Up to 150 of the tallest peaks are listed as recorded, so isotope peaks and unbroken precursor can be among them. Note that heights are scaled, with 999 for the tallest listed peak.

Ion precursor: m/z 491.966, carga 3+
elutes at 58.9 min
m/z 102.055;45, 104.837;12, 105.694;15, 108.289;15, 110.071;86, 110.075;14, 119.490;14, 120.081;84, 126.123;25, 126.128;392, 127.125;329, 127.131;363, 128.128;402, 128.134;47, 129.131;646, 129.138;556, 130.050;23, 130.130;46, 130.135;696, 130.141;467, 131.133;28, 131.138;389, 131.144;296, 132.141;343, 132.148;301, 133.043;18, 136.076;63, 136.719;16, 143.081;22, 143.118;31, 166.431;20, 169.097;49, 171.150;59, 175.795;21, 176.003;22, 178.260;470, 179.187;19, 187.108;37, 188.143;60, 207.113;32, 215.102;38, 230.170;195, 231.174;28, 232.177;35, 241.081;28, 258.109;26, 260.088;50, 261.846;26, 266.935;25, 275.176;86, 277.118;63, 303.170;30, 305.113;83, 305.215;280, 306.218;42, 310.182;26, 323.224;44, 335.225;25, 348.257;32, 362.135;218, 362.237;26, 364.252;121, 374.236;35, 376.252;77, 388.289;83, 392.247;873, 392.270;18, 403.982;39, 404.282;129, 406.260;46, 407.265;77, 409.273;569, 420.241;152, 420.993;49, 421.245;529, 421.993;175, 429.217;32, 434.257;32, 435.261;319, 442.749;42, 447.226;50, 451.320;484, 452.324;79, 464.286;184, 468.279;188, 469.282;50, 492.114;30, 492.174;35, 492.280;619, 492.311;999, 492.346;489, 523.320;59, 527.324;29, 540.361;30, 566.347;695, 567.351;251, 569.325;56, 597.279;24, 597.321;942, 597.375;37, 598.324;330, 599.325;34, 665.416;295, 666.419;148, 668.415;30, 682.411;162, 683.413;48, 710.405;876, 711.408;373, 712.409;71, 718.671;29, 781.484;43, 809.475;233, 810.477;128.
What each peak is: y1 +K(+304.21) (451.320), y2 +D (566.347), y3 +V (665.416), b1 +(+304.21)-Y (468.279), b2 +E (597.321), b3 +L (710.405), b4 +V (809.475), y4-NH3^2 (374.236), a2 (569.325), a3 (682.411), a4 (781.484), Imm-E (102.055), Imm-Y (136.076), tag ion (305.215), tag reporter (126.123), tag reporter (126.128), tag reporter (127.125), tag reporter (127.131), tag reporter (128.128), tag reporter (128.134), tag reporter (129.131), tag reporter (129.138), tag reporter (130.130), tag reporter (130.135), tag reporter (130.141), tag reporter (131.133), tag reporter (131.138), tag reporter (131.144), tag reporter (132.141), tag reporter (132.148), tag ion M+1 (306.218), y1 M+1 (452.324), b1 M+1 (469.282), y2 M+1 (567.351), b2 M+1 (598.324), b2 M+2 (599.325), y3 M+1 (666.419), a3 M+1 (683.413), b3 M+1 (711.408), b3 M+2 (712.409), b4 M+1 (810.477)
Putative peptide: (+304.21)-YELVVDK(+304.21) 98%
Modified residues: a TMTpro tag on the N-terminus and a TMTpro tag on K7 | Bond coverage: 6 of 6 | Source protein: Laminin subunit alpha-4 (Lama4, P97927) | Observed mass: 1472.876 Da

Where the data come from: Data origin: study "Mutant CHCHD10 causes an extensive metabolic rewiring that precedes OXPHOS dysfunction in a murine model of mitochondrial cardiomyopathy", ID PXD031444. Sampled organism(s): Mus musculus. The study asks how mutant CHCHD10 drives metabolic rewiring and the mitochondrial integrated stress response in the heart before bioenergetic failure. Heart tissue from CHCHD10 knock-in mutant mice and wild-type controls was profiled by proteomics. Proteins were digested with trypsin. MS/MS on Orbitrap Fusion Lumos, fragmentation by HCD.